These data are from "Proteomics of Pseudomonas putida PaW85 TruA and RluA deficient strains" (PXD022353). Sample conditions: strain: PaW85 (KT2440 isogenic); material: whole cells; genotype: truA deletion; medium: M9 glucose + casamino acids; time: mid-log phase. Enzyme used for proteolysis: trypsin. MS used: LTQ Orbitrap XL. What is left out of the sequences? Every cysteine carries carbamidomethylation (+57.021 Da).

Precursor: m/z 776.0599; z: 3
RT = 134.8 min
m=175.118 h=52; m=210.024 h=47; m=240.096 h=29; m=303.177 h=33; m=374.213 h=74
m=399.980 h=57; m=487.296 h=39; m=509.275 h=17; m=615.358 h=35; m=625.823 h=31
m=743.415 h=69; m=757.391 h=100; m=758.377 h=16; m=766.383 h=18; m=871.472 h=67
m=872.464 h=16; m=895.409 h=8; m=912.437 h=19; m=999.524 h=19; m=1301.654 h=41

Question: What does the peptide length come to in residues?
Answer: Peptide length = 20 residues.

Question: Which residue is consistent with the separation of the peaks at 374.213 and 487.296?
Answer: For a gap of 113.083, the match is leucine or isoleucine (L/I), with residue mass 113.084.

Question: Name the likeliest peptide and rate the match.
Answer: QLANVEQEISSQQQQQLAQR
Certainty: 0.99

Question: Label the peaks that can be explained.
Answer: y1+ at 175.118; y2+ at 303.177; y3+ at 374.213; y4+ at 487.296; y5+ at 615.358; y6+ at 743.415; y7+ at 871.472; y8+ at 999.524; y11+ at 1301.654; b8+ at 912.437; b5-NH3+ at 509.275; b8-NH3+ at 895.409

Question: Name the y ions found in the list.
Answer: y1, y2, y3, y4, y5, y6, y7, y8 and y11.

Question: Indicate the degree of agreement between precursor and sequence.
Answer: The theoretical value, m/z 776.0630, yields a relative error of -4.0 ppm.

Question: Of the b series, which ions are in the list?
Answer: b8.